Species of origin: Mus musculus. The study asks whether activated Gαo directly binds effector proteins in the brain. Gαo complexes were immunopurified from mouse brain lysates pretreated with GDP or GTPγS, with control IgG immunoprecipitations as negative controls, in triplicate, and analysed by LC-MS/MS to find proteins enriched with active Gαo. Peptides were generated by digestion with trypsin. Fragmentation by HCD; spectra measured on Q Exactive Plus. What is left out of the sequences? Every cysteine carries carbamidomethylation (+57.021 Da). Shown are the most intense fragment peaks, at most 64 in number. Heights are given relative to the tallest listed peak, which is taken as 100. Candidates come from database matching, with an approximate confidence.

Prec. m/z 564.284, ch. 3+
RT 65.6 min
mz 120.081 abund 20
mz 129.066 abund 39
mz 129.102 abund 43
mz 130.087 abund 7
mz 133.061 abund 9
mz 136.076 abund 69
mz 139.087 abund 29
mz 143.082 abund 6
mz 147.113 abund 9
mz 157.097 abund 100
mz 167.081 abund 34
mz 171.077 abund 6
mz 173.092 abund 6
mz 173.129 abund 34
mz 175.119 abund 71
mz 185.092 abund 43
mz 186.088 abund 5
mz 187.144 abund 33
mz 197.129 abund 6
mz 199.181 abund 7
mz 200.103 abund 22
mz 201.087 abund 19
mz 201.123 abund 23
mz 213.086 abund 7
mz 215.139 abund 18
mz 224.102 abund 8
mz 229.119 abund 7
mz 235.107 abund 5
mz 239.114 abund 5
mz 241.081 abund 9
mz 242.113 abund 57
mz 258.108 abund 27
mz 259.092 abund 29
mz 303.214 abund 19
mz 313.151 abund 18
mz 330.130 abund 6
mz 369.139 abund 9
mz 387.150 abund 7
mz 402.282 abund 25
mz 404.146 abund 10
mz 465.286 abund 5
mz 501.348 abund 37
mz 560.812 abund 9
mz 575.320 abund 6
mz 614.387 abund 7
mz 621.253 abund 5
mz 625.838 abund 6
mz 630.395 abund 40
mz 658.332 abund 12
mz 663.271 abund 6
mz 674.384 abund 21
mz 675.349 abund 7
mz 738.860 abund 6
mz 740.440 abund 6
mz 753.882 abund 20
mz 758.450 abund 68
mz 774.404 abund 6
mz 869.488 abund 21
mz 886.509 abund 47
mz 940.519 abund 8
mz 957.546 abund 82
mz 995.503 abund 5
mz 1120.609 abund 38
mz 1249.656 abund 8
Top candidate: (+42.01)-AAGAEEYAQQEVVKR, probability 0.85
Mods: acetylation on the N-terminus; Molecular formula: C72H115N21O26; Intensity explained: 74%; Taxon: Mus musculus; Precursor neutral mass: 1689.830 Da; Residues the ladder does not order: A1-A2
Labelled peaks: 129.066 internal-AG; 136.076 imm Y; 157.097 a_2; 167.081 b_2-H2O; 173.092 internal-AE-CO; 175.119 y_1; 185.092 b_2; 200.103 internal-AQ; 201.087 internal-AE; 201.123 internal-EV-CO; 224.102 b_3-H2O; 229.119 internal-EV; 235.107 internal-YA; 241.081 internal-EE-H2O; 242.113 b_3; 258.108 internal-QE; 259.092 internal-EE; 303.214 y_2; 313.151 b_4; 330.130 internal-AEE; 387.150 internal-GAEE; 402.282 y_3; 501.348 y_4; 560.812 y_9 2+; 630.395 y_5; 740.440 y_6-H2O; 753.882 y_13 2+; 758.450 y_6; 869.488 y_7-NH3; 886.509 y_7; 940.519 y_8-NH3; 957.546 y_8; 1120.609 y_9; 1249.656 y_10